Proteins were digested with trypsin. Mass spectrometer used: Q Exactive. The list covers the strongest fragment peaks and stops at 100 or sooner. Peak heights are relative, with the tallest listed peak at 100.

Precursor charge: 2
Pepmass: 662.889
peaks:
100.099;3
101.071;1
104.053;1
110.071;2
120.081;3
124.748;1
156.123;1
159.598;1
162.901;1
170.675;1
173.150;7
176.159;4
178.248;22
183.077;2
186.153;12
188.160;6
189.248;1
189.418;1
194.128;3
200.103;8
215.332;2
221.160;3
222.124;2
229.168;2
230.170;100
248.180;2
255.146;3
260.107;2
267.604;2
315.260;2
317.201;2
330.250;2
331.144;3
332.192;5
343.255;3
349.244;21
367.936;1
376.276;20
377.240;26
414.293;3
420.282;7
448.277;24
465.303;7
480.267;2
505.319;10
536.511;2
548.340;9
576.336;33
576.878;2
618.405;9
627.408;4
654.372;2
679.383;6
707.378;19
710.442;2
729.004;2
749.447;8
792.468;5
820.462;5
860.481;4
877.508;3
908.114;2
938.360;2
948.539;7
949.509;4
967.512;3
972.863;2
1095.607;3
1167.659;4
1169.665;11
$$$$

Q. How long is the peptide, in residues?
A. Number of residues: 7.

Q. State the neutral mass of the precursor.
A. Neutral mass = 2 × (m/z − 1.00728) = 1323.763 Da.

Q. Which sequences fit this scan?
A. (tmt)-FAQMLEK(tmt) (prob. 99%)

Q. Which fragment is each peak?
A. 101.071 = imm. Q; 104.053 = imm. M; 120.081 = imm. F; 200.103 = AQ internal; 230.170 = whole tag; 260.107 = QM internal; 331.144 = AQM internal; 349.244 = a1; 376.276 = y1; 377.240 = b1; 420.282 = a2; 448.277 = b2; 505.319 = y2; 548.340 = a3; 576.336 = b3; 618.405 = y3; 654.372 = precursor-NH3(2+); 679.383 = a4; 707.378 = b4; 749.447 = y4; 792.468 = a5; 820.462 = b5; 860.481 = y5-NH3; 877.508 = y5; 948.539 = y6; 949.509 = b6

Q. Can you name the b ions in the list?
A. b1, b2, b3, b4, b5 and b6.

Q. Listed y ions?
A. y1, y2, y3, y4, y5 and y6.